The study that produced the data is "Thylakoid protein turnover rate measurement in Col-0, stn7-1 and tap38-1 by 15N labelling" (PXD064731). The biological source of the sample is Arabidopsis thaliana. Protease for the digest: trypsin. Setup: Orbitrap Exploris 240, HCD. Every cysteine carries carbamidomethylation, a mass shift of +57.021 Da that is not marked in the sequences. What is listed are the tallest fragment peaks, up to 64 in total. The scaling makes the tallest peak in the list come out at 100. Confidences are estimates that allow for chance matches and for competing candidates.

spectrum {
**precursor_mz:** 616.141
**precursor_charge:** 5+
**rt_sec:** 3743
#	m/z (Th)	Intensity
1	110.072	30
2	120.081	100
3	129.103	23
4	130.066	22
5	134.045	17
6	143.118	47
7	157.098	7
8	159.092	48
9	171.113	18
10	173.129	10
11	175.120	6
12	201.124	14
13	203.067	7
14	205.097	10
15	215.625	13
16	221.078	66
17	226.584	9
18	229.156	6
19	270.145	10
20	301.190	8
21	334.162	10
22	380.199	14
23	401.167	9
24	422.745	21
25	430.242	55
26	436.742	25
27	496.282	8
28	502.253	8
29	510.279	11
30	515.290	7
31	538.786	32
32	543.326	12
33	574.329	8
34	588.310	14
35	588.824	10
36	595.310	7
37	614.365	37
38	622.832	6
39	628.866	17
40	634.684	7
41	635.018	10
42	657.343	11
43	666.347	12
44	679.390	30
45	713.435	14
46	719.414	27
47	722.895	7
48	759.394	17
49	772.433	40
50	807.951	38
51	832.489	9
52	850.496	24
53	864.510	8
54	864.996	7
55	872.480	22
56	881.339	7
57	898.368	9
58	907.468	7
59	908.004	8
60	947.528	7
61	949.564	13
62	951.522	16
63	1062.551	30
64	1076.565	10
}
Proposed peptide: LNHHLSGLFGVSSLAWTGHLVHVAIPASR
Posterior probability: 0.99
Intensity explained: 65%
Bond coverage: 18 of 28
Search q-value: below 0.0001
Observed mass: 3075.669 Da
Fragment ions:
m/z 110.072: Imm-H
m/z 120.081: Imm-F
m/z 129.103: int. GV-CO
m/z 157.098: int. GV
m/z 159.092: Imm-W
m/z 173.129: int. LS-CO
m/z 175.120: y1
m/z 201.124: int. LS
m/z 205.097: int. FG
m/z 215.625: y4++
m/z 380.199: b7++
m/z 430.242: y4
m/z 436.742: b8++
m/z 502.253: b4
m/z 510.279: b9++
m/z 515.290: y14+++
m/z 538.786: b10++
m/z 543.326: y5
m/z 614.365: y6
m/z 622.832: b12-H2O++
m/z 628.866: y12++
m/z 634.684: y18+++
m/z 635.018: y18+++ isotope
m/z 666.347: b13-H2O++
m/z 679.390: y13++
m/z 713.435: y7
m/z 722.895: b14-H2O++
m/z 759.394: b7
m/z 772.433: y14++
m/z 807.951: y15++
m/z 832.489: y8-H2O
m/z 850.496: y8
m/z 872.480: b8
m/z 908.004: y17++
m/z 949.564: y9
m/z 951.522: y18++
m/z 1076.565: b10
Likely interfering peptide: GIDDIMVSLAAK, 2+, precursor 616.83. Ions: b2 171.113, b4 401.167, y7 719.414, y9 947.528, y10 1062.551